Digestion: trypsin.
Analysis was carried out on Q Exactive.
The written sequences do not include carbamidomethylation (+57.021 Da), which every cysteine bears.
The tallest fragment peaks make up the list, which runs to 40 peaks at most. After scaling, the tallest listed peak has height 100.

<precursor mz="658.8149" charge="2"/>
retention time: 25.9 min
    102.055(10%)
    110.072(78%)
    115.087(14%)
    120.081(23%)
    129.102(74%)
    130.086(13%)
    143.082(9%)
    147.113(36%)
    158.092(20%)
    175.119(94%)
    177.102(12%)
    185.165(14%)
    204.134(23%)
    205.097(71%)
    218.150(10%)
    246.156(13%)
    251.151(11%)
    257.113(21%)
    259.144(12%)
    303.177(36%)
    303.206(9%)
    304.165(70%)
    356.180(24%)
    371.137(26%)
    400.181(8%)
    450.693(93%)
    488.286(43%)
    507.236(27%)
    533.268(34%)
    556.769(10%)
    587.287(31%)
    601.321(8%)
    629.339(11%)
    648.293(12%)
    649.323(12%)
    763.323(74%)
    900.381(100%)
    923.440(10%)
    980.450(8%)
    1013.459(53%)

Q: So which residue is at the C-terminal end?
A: Residue: arginine (R).

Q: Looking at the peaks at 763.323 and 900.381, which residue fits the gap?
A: The gap comes to 137.058. The residue that fits is histidine (H), residue mass 137.059.

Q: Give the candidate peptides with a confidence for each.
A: GFVLHDDTEQR
Assignment confidence: very high

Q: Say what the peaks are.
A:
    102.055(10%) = imm E
    110.072(78%) = imm H
    115.087(14%) = ?
    120.081(23%) = imm F
    129.102(74%) = ?
    130.086(13%) = ?
    143.082(9%) = ?
    147.113(36%) = ?
    158.092(20%) = y1-NH3
    175.119(94%) = y1
    177.102(12%) = a2
    185.165(14%) = ?
    204.134(23%) = ?
    205.097(71%) = b2
    218.150(10%) = ?
    246.156(13%) = ?
    251.151(11%) = int LH
    257.113(21%) = ?
    259.144(12%) = ?
    303.177(36%) = y2
    303.206(9%) = ?
    304.165(70%) = b3
    356.180(24%) = ?
    371.137(26%) = ?
    400.181(8%) = ?
    450.693(93%) = y7 2+
    488.286(43%) = ?
    507.236(27%) = y8 2+
    533.268(34%) = y4
    556.769(10%) = y9 2+
    587.287(31%) = ?
    601.321(8%) = ?
    629.339(11%) = ?
    648.293(12%) = y5
    649.323(12%) = ?
    763.323(74%) = y6
    900.381(100%) = y7
    923.440(10%) = ?
    980.450(8%) = ?
    1013.459(53%) = y8

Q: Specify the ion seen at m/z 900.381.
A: mz=900.381; ion=y7; description=the last 7 residues (HDDTEQR), charge 1+

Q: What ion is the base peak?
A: At m/z 900.381: y7, corresponding to the last 7 residues (HDDTEQR), charge 1+.

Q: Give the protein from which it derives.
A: UPF0301 protein MXAN_2022 (MXAN_2022, Q1DAS2), residues 79 to 89.

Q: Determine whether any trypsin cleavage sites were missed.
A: No.